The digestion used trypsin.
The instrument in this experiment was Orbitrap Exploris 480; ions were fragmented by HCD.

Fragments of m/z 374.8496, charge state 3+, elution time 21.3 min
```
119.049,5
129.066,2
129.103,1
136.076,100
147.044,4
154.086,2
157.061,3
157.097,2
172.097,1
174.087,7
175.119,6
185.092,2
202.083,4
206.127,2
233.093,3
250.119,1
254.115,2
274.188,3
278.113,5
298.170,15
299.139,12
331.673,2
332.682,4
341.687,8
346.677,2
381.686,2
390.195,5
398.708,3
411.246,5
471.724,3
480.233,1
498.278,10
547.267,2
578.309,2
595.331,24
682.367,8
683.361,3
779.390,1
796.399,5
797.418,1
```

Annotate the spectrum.
136.076 → imm Y
157.097 → internal-SP-28
174.087 → internal-NS-28
175.119 → y1
185.092 → internal-SP
202.083 → internal-NS
206.127 → y3^2
250.119 → internal-YN-28
274.188 → y2
278.113 → internal-YN
298.170 → y5^2
299.139 → a2
332.682 → y6-18^2
341.687 → y6^2
390.195 → y7-17^2
398.708 → y7^2
411.246 → y3
471.724 → y8-17^2
498.278 → y4
578.309 → y5-17
595.331 → y5
682.367 → y6
796.399 → y7

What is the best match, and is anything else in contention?
YYNSPSHVR (confident, 99%)

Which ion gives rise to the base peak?
m/z 136.076 is identified as imm Y, representing the immonium ion of tyrosine.

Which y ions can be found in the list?
y1, y2, y3, y4, y5, y6 and y7.

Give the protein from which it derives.
KOW domain-containing protein (RvY_15405-1, A0A1D1VUT9, Ramazzottius varieornatus), residues 18 to 26.